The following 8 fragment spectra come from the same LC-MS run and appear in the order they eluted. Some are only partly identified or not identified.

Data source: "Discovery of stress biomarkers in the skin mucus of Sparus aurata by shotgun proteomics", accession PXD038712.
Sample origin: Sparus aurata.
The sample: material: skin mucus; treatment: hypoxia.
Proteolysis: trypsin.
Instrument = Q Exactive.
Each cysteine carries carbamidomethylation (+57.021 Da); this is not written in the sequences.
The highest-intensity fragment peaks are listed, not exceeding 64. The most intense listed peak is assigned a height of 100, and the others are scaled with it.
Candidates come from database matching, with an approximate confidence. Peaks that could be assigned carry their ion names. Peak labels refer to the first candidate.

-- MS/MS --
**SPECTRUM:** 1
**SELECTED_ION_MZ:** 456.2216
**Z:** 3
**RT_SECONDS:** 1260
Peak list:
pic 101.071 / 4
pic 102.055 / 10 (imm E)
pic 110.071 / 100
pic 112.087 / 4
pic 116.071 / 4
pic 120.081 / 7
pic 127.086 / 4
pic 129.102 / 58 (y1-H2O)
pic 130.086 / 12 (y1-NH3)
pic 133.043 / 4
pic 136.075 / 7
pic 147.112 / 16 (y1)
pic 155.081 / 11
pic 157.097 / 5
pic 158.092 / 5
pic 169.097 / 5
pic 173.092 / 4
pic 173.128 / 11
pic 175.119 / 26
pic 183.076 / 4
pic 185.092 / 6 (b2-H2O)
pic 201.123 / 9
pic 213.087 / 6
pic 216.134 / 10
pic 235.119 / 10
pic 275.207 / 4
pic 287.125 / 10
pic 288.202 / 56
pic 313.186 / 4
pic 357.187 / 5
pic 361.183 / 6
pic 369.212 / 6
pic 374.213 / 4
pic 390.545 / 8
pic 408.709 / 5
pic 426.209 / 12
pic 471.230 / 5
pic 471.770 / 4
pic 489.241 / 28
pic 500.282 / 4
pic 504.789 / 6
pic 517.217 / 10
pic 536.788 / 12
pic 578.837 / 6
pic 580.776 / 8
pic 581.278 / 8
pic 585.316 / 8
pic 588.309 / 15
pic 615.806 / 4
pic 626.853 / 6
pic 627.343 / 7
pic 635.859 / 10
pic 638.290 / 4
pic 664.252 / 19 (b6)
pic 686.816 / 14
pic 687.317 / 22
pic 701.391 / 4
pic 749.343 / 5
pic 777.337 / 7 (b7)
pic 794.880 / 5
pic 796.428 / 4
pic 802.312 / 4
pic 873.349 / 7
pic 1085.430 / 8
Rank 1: TTSNEMLSLENK, probability 0.70

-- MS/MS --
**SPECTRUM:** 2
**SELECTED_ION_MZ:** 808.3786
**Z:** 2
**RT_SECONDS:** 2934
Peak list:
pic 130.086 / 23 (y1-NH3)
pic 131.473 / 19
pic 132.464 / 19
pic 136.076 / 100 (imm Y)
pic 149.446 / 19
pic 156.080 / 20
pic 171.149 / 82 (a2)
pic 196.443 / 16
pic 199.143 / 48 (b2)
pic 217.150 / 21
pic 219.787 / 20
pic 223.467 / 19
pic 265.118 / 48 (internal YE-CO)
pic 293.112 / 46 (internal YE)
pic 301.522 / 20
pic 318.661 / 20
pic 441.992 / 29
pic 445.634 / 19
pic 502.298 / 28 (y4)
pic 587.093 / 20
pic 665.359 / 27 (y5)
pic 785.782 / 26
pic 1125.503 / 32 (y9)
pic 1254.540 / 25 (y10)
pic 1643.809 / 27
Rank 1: VVYEEDSEYQNIK, probability 0.90

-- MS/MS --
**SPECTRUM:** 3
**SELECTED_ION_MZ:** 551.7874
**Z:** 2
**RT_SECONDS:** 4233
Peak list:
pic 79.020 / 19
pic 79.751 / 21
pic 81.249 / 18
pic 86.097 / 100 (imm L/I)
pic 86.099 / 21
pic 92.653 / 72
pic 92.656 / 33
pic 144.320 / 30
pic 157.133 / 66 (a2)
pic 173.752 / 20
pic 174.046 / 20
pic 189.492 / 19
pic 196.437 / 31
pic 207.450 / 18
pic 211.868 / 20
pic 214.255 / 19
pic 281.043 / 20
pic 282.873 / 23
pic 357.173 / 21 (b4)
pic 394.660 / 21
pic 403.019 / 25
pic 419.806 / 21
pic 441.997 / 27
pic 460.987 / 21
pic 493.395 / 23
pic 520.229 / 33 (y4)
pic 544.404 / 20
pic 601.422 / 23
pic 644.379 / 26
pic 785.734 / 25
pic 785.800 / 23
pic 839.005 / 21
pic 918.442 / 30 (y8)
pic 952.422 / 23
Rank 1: ALGDLINACR, probability 0.90

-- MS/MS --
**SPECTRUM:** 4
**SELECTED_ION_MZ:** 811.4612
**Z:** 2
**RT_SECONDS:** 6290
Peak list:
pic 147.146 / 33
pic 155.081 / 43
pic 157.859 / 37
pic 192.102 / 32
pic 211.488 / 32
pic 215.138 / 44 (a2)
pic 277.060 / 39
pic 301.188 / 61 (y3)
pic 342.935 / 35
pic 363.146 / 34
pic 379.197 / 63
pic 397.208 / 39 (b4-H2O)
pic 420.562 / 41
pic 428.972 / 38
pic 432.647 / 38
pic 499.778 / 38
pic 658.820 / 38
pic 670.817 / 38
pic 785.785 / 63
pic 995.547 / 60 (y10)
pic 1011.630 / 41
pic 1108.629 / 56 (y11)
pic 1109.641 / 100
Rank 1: ELATVLADQPGLLGPK, probability 0.60

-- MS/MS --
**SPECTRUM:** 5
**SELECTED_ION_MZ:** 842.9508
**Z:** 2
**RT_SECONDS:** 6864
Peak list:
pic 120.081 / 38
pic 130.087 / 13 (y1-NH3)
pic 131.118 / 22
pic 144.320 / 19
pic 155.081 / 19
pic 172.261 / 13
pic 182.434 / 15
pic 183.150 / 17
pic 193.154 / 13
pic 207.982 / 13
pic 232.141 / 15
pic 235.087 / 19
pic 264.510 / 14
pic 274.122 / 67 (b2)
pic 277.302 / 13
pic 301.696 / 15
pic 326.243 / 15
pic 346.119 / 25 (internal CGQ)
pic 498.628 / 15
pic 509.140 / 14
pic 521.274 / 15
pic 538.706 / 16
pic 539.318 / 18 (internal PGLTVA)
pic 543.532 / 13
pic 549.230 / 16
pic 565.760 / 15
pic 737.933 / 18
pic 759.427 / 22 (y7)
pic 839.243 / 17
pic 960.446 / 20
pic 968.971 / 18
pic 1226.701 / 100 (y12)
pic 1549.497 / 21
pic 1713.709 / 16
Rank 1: LCGQPGLTVALAELDK, probability 0.60

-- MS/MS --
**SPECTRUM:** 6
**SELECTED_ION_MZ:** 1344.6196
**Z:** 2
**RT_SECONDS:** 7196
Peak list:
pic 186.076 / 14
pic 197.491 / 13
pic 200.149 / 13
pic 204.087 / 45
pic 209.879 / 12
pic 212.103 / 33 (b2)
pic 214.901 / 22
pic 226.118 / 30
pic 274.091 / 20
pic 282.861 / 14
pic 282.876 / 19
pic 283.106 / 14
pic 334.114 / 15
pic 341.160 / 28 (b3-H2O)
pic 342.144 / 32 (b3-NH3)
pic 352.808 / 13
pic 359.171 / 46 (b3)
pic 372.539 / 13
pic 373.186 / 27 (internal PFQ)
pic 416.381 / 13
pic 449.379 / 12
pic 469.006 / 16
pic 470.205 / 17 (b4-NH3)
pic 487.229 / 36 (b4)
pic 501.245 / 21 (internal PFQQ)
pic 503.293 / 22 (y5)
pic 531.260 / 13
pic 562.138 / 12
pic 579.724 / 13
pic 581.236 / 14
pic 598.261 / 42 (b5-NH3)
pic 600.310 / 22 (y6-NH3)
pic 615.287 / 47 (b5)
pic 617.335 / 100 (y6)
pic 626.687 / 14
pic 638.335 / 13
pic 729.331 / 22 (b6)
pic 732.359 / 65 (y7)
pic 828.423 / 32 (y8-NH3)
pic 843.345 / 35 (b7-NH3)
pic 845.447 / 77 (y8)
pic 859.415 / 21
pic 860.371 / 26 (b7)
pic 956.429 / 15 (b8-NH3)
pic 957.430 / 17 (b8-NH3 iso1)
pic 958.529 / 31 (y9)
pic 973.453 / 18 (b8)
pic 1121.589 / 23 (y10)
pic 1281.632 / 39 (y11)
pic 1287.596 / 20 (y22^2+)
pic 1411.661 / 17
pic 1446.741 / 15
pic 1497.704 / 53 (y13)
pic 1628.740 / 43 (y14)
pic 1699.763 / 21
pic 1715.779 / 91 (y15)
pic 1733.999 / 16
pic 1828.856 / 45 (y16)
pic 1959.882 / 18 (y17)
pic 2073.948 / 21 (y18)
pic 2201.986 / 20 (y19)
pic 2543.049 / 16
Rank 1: NPFQQNMLSMSECYILDNGGNKK, probability 0.99

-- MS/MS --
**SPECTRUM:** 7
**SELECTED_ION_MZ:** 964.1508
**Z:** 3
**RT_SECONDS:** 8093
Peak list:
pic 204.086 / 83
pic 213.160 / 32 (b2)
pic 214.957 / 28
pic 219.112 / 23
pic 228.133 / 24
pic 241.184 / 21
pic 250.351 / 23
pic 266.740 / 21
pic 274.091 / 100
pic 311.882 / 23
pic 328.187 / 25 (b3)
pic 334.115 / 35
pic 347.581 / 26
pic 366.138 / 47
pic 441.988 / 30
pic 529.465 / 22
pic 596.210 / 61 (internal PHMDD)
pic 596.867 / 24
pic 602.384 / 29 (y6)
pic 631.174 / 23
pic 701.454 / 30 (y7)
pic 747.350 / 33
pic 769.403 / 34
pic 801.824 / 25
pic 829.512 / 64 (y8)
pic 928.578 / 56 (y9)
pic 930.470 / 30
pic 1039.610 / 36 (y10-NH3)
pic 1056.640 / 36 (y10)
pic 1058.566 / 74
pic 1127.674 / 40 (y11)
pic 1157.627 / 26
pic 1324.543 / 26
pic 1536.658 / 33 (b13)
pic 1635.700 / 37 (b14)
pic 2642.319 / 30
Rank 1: VLDCLQPHMDDPDVQAQVQVLSAALK, probability 0.90

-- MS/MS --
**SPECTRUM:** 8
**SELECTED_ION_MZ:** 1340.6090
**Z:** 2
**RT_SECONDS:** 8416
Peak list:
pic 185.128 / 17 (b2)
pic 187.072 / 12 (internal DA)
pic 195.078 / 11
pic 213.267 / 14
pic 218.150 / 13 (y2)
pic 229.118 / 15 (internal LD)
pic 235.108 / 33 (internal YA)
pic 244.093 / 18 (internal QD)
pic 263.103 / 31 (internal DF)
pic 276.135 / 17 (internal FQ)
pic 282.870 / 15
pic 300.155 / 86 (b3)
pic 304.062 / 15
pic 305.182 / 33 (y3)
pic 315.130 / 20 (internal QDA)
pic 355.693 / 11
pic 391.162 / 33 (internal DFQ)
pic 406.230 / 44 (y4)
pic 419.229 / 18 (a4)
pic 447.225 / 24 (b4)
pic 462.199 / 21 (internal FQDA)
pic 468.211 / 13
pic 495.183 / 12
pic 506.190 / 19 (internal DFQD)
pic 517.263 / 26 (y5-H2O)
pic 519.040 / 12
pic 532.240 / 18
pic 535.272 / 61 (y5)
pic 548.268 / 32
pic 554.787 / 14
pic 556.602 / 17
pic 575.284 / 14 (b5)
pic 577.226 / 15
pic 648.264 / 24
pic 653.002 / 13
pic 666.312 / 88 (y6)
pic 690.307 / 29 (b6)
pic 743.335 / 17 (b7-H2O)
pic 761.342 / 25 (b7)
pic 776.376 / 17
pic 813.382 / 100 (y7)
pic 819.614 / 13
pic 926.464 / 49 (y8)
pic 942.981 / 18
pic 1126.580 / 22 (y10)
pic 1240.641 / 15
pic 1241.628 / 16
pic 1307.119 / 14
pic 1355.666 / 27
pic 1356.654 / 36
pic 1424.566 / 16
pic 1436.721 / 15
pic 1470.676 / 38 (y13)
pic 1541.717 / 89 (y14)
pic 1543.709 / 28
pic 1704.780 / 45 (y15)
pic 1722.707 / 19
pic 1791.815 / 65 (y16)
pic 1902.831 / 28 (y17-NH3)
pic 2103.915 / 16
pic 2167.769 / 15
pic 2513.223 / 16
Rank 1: ALDFQDAQSYADDNSLLFMETSAK, probability 0.99